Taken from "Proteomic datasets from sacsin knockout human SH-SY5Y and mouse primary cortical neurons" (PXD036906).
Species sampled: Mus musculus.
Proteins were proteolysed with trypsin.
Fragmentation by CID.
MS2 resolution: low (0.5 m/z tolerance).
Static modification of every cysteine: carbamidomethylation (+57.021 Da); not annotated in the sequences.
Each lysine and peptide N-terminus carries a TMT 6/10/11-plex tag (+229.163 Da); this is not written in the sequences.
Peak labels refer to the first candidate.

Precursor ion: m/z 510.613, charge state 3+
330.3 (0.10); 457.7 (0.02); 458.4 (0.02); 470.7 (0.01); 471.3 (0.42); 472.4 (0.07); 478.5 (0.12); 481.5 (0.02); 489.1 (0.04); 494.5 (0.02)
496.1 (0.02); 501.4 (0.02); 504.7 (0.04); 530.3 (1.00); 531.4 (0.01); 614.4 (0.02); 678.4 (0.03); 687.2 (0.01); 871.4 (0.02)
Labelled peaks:
- y4, 471.3
- y8, 871.4
- b4^2, 330.3
- b8^2, 530.3
- b11^2, 678.4
- parent-18^3, 504.7
- y4 13C, 472.4
Plausible peptides:
* TRGDLTADPAQR 90%
Molecular formula: C60[13C]4H109N20[15N]O22
Calculated monoisotopic mass: 1528.8161 Da
Matched intensity: 84%
Backbone bonds with an ion: 3 of 11
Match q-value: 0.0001
Protein match: Guided entry of tail-anchored proteins factor CAMLG (Camlg, P49070)
Position in protein: 133-144
Protein's organism: Mus musculus